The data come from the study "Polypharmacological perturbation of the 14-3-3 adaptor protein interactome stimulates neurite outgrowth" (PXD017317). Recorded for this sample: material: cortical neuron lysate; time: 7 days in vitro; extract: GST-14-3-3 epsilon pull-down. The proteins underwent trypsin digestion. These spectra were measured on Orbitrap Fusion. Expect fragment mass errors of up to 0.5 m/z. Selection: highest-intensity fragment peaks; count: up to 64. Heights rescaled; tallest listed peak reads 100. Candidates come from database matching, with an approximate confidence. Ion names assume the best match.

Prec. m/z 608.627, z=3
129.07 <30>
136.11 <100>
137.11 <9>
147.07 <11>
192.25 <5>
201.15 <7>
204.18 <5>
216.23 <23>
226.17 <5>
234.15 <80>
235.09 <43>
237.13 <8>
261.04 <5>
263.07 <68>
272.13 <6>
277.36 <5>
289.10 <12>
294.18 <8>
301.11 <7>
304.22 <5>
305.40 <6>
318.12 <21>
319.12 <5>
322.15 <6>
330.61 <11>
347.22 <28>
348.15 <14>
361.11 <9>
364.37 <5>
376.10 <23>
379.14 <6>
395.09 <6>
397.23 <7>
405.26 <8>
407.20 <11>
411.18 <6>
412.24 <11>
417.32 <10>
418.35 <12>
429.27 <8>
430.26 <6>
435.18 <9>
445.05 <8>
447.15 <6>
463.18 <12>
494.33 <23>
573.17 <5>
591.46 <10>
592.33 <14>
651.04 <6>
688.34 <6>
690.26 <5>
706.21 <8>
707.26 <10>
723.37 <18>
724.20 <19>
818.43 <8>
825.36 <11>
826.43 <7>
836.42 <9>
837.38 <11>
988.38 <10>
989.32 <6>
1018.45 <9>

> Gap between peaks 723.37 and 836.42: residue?
A residue mass of 113.08, that of leucine or isoleucine (L/I), matches the observed gap of 113.05.

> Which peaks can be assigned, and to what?
129.07 (y1-H2O+), 136.11 (immonium Y), 147.07 (y1+), 204.18 (y2+), 261.04 (a2+), 272.13 (b2-NH3+), 289.10 (b2+), 301.11 (y3-NH3+), 318.12 (y3+), 435.18 (b3-NH3+), 447.15 (y4+), 592.33 (y5-H2O+ or b5-H2O+), 706.21 (b6-NH3+ or y6-H2O+), 707.26 (y6-NH3+), 723.37 (b6+), 724.20 (y6+), 818.43 (b7-H2O+), 825.36 (y7+), 826.43 (y7+ 13C), 836.42 (b7+), 988.38 (y8+), 989.32 (y8+ 13C)

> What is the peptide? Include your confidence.
- C[Carbamidomethyl]KYGTLIYTNYENGK (0.99)

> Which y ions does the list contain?
y1, y2, y3, y4, y6, y7 and y8.

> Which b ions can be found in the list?
b2, b6 and b7.

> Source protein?
Glutathione S-transferase P (Gstp1, P04906), residues 102 to 116.

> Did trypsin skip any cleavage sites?
n = 1; after K2.